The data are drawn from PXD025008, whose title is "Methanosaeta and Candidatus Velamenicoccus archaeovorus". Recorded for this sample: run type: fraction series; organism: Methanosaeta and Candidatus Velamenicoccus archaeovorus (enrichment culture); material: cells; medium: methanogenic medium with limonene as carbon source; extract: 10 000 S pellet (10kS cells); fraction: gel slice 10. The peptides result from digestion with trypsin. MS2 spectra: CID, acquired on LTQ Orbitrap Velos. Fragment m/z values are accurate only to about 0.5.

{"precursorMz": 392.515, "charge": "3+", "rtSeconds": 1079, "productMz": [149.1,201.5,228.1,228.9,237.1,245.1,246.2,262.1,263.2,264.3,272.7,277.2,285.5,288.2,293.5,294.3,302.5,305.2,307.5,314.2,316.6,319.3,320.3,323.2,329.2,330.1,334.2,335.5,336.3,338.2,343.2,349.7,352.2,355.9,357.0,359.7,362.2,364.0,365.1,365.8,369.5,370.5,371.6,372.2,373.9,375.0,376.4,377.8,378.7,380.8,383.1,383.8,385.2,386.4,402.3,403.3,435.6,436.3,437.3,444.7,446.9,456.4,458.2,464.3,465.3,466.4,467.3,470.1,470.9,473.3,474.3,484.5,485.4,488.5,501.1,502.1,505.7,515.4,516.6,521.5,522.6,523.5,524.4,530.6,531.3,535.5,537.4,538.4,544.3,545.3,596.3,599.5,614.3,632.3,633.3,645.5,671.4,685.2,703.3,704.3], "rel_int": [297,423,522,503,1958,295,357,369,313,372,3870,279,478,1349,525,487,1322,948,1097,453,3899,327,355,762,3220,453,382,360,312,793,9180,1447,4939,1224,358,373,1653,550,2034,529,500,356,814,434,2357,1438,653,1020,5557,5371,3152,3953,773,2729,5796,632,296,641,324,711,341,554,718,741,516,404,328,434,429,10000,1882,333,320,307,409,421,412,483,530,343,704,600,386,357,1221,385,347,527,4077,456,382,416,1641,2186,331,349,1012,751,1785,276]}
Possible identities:
1. MHDM[+15.9949]TAANLR | about even
2. M[+15.9949]HDMTAANLR | about even
Positional isomers that this scan does not fully resolve.
Annotation for the first candidate:
473.3: y4
402.3: y3
378.7: b7-H2O^2+
352.2: b6^2+
544.3: y5
316.6: b5^2+
272.7: y5^2+
632.3: b5
237.1: y4^2+
474.3: y4 iso1
703.3: b6
288.2: y2
531.3: b4
403.3: y3 iso1
545.3: y5 iso1
645.5: y6
633.3: b5 iso1
704.3: b6 iso1